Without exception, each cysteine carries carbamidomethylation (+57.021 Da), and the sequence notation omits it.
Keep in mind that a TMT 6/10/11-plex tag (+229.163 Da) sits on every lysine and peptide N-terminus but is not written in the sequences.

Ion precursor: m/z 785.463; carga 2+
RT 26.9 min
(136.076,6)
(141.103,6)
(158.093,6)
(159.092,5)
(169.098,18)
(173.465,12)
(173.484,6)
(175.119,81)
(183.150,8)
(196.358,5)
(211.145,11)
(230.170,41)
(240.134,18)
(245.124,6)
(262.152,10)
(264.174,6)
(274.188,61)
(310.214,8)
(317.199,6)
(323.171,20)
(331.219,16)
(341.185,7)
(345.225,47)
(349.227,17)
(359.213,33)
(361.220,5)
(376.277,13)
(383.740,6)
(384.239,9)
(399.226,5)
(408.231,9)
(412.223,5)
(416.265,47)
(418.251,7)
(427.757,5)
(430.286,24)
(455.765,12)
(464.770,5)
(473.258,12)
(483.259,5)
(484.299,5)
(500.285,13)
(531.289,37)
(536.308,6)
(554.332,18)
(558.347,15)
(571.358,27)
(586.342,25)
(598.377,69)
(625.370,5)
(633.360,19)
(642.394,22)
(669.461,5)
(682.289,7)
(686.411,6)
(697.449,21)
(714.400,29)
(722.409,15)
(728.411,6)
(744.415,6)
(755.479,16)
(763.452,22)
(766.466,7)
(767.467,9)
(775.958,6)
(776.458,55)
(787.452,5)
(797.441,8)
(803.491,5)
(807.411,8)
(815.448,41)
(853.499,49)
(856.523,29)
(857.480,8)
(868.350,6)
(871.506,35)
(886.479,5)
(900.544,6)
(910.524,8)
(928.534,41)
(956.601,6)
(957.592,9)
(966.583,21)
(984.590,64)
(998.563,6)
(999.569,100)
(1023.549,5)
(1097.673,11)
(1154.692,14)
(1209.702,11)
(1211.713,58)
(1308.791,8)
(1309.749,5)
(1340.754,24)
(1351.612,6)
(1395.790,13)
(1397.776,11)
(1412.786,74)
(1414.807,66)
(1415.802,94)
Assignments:
- int AP-CO, 141.103
- y1-NH3, 158.093
- int AP, 169.098
- y1, 175.119
- int PL-CO, 183.150
- int PL, 211.145
- tag ion, 230.170
- y2-NH3, 245.124
- y2, 262.152
- int PLV, 310.214
- a1, 331.219
- b1, 359.213
- y3, 361.220
- b3, 473.258
- y5-NH3, 554.332
- a4, 558.347
- y5, 571.358
- b4, 586.342
- y6-NH3, 625.370
- y6, 642.394
- b5, 714.400
- y7, 755.479
- precursor-H2O++, 776.458
- a6, 787.452
- b6-H2O, 797.441
- b6, 815.448
- y8, 856.523
- b7-H2O, 910.524
- b7, 928.534
- y9-H2O, 966.583
- y9, 984.590
- b8, 999.569
- y10, 1097.673
- y11, 1154.692
- b10, 1209.702
- y12, 1211.713
Candidates:
1) EGGLQTLAPLVSR (confident)
Modified residues: only the fixed ones
Elemental formula: C66[13C]4H121N18[15N]O21
Calculated mass: 1568.9089 Da
Intensity explained: 45%
Backbone bonds with an ion: 11 of 12
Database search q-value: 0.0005
Taxon: Chlamydomonas reinhardtii
Order not shown by the fragments: P9-L10

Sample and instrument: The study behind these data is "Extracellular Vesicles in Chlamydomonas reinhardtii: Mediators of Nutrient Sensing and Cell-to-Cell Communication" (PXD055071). Organism of origin: Chlamydomonas reinhardtii. The proteins had been digested by trypsin. Note that the data were acquired on Orbitrap Fusion with HCD fragmentation.